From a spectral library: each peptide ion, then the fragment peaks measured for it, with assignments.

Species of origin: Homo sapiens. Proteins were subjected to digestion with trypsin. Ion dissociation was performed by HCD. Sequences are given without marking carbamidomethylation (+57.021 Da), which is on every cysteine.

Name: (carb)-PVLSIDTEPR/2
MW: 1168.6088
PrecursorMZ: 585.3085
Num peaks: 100
120.08 52
129.07 4
129.10 30
130.09 15
136.08 25
141.07 77 b1
141.10 9
143.08 5
146.06 17
147.11 25
157.10 9
157.13 4
158.09 5 y1-NH3
169.10 5
169.13 11
171.08 5
172.07 15
173.06 9
173.13 9
174.06 20
175.12 49 y1
181.10 5
183.15 11
185.09 5
185.16 13
187.11 4
187.14 8
189.09 14
197.13 20
199.07 8
199.18 12
201.09 9
201.12 32
211.14 10
212.10 8
212.14 40 a2
213.09 25
213.16 12
215.14 11
217.08 9
218.15 9
228.13 9
229.09 4
229.11 32
240.13 87 b2
243.13 5
244.09 5
244.17 8
249.12 14
255.14 12 y2-NH3
257.11 5
258.14 12
260.20 4
262.15 20
263.10 4
272.17 56 y2
283.14 11
288.20 5
289.09 10
326.23 5
328.11 14
328.15 8 int(TEP)
353.22 10 b3
358.20 4
372.12 15
388.23 17
390.13 8
422.24 11 b4-H2O
442.30 4
472.25 5
489.23 4
501.31 33
502.26 41 y4
538.27 4
564.28 9
567.27 5
583.35 22
617.29 24 y5
632.35 28
648.34 11
715.39 18
730.37 25 y6
731.39 4
779.40 12
816.44 13
817.40 100 y7
840.39 5
841.39 9
880.44 8 b8-H2O
893.46 5
894.44 9
912.47 5 y8-H2O
925.46 10
930.49 61 y8
932.47 5
940.42 5
956.54 5
995.46 8
996.47 10
1029.55 4 y9
Confidence: secure

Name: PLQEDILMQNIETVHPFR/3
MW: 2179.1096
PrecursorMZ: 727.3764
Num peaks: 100
173.13 25
175.12 5 y1
183.15 18 a2
199.11 18
200.14 2
201.12 10
211.14 10 b2
225.10 2
226.08 2
227.10 33
229.12 2
243.11 5
260.10 4
260.20 12
278.65 2 y4++
339.20 13 b3
358.16 2 int(EDI)
359.26 2
373.13 5 int(QED)
374.15 2 int(MQN)
390.16 15
419.24 33 y3
468.24 6 b4
469.19 5
487.23 2
503.25 3
539.28 2
556.30 20 y4
582.28 2
583.27 17 b5
591.80 2
604.34 3
609.31 6
612.31 3 y10-NH3++
618.32 100
629.31 21
632.29 3
655.37 7 y5
668.36 2 a6
672.34 2
678.33 5 b6-H2O
680.34 5
686.34 3 y11++
686.85 2
696.35 13 b6
704.38 2
714.43 2
721.70 3 precursor-NH3+++
722.37 2
729.37 30
733.39 13
742.88 3 y12++
743.38 3
745.39 3
754.40 2
756.41 21 y6
758.41 5
763.48 2
779.95 7
780.45 10
808.92 5
809.44 16 b7
836.49 2
846.48 15
857.45 2
867.45 5 y7-H2O
868.44 5
885.45 37 y7
895.43 2
896.45 2
921.46 2 y15++
921.96 4 y15++ 13C
922.45 2
926.50 7
927.52 4
940.47 5 b8
957.49 2
976.45 3
976.97 4 y16-NH3++
977.46 4
985.50 3 y16++
985.99 4 y16++ 13C
998.55 9 y8
1000.54 3
1008.53 5
1009.53 38
1068.54 5 b9
1112.59 13 y9
1138.58 13
1139.58 13
1183.57 2
1198.53 2
1223.62 3 y10-NH3
1235.63 18
1240.64 8 y10
1257.61 7
1371.69 6 y11
1373.70 2
1484.76 2 y12
2220.08 2
Confidence: secure

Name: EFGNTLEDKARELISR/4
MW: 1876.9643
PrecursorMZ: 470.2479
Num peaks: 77
102.06 11 a1
110.07 4
120.08 98 Imm-F
127.05 15
129.10 14
130.09 3
136.08 9
147.11 3
155.05 7
161.00 2
169.13 3
171.08 2
172.07 14 int(GN)
186.09 11
187.11 2
187.14 19 int(TL-CO)
188.10 3 int(NT-CO)
197.13 2 int(TL-H2O)
199.18 2
210.34 2
215.14 7 int(TL)
216.10 3 int(NT)
227.11 3
231.11 93
244.17 22
249.12 22 a2
255.11 4 int(GNT-H2O)
259.11 20 b2-H2O
262.15 2 y2
273.12 8 int(GNT)
297.16 3
341.18 8
363.21 3 y9+++
370.68 2
382.71 3
385.15 4
399.45 2
400.22 9
422.75 15 y7++
432.31 2
437.99 2 y15++++
439.68 3
443.92 15 y11+++
452.58 4
455.78 2
477.60 22 y12+++
480.93 3
486.80 38 y8++
488.31 2 y4
503.94 4
504.60 2
509.62 7
509.94 19
513.21 2
515.62 3 y13+++
515.95 3 y13+++ 13C
517.27 4
522.95 12
528.62 12
528.95 66
531.22 2 b5-H2O
534.63 27 y14+++
534.88 2
544.32 30 y9++
599.83 15 y10-H2O++
600.32 4 y10-NH3++
608.84 100 y10++
617.37 3 y5
665.38 42 y11++
685.85 4
706.90 3 y12-H2O++
715.90 32 y12++
720.90 3
727.70 2
765.93 2
772.92 3 y13++
810.46 4
Confidence: secure